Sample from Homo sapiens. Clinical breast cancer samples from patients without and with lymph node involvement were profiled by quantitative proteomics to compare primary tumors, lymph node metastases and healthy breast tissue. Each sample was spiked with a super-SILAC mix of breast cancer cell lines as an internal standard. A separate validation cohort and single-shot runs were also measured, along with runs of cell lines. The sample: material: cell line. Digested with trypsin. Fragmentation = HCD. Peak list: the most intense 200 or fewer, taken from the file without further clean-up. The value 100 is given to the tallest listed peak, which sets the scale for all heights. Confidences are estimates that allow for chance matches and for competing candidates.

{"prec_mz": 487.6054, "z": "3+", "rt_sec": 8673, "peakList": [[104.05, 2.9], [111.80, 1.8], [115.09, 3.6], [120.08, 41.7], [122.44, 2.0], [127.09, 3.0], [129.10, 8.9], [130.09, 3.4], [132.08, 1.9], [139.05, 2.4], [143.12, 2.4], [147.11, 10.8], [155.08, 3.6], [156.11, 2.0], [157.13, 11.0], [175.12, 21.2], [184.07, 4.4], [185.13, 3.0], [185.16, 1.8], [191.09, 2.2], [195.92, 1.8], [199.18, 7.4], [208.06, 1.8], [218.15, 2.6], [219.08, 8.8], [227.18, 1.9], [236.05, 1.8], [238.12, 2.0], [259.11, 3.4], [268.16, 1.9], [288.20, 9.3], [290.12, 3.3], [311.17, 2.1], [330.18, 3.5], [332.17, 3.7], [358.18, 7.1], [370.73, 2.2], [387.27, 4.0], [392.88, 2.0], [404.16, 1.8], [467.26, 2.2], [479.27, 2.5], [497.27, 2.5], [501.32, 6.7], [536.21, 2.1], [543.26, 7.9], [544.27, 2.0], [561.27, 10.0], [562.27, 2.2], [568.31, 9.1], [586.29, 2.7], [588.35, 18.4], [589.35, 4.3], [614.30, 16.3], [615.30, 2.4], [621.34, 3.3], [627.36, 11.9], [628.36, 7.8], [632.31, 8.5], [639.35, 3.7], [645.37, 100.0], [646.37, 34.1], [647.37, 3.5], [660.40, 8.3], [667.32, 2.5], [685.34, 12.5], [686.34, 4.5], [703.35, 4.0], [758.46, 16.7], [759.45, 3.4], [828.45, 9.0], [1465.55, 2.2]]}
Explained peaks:
  175.12 y1 +R
  288.20 y2 +I
  387.27 y3 +V
  501.32 y4 +N
  588.35 y5 +S
  645.37 y6 +G
  758.46 y7 +L
  219.08 b2 +M[+15.9949]A
  332.17 b3 +L
  561.27 b6 +GTA
  632.31 b7 +A
  703.35 b8 +A
  627.36 y6-H2O
  370.73 y7-H2O^2+
  155.08 b2-CH4SO
  268.16 b3-CH4SO
  497.27 b6-CH4SO
  543.26 b6-H2O
  568.31 b7-CH4SO
  614.30 b7-H2O
  639.35 b8-CH4SO
  685.34 b8-H2O
  191.09 a2
  157.13 AL-CO internal
  185.13 AL internal
  259.11 GSN internal
  358.18 GSNV internal
  104.05 Imm-M
  544.27 b6-H2O 13C
  562.27 b6 13C
  615.30 b7-H2O 13C
  628.36 y6-H2O 13C
  646.37 y6 13C
  686.34 b8-H2O 13C
  759.45 y7 13C
Hits: {"M[+15.9949]ALGTAAALGSNVIR": "secure, 99%"}
Precursor mass error: +8.7 ppm
Bonds covered: 11 of 14
Source protein: Melanophilin (MLPH, Q9BV36)
Position in protein: 285-299
Taxon: Homo sapiens
Neutral mass: 1459.794 Da
Order not fixed by the main ion series: M1-A2, G4-A6